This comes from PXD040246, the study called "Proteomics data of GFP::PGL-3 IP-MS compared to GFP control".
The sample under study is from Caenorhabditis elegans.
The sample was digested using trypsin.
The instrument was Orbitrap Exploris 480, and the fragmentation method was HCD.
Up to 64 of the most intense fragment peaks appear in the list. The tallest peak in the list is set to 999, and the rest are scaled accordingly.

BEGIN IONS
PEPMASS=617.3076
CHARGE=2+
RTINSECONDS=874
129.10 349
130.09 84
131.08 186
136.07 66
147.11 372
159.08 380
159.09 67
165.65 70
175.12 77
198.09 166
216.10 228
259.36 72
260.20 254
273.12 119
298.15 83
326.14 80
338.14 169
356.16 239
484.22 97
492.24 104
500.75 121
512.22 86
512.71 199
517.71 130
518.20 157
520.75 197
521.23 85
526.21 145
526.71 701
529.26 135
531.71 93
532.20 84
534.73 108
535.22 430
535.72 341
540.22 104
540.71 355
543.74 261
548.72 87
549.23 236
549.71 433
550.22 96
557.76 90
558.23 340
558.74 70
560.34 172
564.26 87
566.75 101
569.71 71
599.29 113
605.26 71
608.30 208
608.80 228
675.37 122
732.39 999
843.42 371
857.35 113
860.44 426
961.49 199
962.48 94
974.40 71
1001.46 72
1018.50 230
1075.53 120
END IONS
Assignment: TGGGTQGDSNVLK
Estimated probability: 99%
Next best: none
Mods: none; Intensity explained: 48%; Backbone bonds with an ion: 9 of 12; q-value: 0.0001; From protein: mRNA transport homolog 4 (mtr-4, Q23223); Location: 351-363; Protein's organism: Caenorhabditis elegans; Precursor neutral mass: 1232.601 Da
Annotation:
732.39  y7
860.44  y8
159.08  b2
147.11  y1
843.42  y8-NH3
129.10  y1-H2O
260.20  y2
356.16  b5-H2O
1018.50  y10
608.80  precursor-NH3 2+
216.10  b3
608.30  precursor-H2O 2+
961.49  y9
131.08  a2
560.34  y5
198.09  b3-H2O
529.26  y11-H2O 2+
675.37  y6
500.75  y10-H2O 2+
1075.53  y11
273.12  b4
484.22  b6-H2O
130.09  y1-NH3
974.40  b11